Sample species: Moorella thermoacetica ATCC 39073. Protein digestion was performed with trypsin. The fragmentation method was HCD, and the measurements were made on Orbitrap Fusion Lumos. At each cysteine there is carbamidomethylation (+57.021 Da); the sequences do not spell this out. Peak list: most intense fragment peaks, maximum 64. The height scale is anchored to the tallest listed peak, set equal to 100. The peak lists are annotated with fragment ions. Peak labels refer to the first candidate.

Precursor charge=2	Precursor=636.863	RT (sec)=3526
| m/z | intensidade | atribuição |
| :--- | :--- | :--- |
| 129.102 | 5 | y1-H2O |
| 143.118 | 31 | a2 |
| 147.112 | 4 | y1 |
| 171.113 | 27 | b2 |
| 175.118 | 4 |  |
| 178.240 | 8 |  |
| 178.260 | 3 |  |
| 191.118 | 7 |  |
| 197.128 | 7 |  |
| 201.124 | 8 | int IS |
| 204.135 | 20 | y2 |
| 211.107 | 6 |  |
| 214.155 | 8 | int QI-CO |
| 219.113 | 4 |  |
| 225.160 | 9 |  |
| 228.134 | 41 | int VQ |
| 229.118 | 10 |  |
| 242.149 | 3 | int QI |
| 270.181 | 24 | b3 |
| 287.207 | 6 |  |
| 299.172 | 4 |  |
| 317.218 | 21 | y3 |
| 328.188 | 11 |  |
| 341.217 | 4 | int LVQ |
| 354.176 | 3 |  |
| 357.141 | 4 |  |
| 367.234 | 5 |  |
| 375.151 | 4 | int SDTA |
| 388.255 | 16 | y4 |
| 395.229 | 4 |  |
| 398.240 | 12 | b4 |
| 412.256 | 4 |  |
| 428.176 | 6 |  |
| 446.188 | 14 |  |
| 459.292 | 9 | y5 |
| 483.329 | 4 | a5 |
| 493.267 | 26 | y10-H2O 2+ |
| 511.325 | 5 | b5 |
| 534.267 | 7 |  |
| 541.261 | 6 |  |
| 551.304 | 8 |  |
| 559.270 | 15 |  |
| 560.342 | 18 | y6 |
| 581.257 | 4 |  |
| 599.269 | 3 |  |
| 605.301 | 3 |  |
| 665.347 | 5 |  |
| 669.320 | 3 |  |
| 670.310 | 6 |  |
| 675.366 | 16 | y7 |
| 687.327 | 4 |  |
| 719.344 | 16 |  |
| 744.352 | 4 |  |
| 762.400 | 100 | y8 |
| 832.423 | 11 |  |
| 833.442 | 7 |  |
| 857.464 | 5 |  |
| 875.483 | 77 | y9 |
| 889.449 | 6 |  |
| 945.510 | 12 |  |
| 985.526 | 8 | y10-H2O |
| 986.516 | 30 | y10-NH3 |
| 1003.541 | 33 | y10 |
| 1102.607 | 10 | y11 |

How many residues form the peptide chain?
13 amino acid residues.

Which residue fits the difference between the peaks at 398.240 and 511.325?
The residue mass of leucine or isoleucine (L/I) is 113.084, which matches the gap of 113.085.

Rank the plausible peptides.
1) GLVQISDTAALGK: confident

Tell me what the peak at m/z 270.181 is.
mz=270.181; ion=b3; description=the first 3 residues (GLV), charge 1+

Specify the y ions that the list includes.
y1, y2, y3, y4, y5, y6, y7, y8, y9, y10 and y11.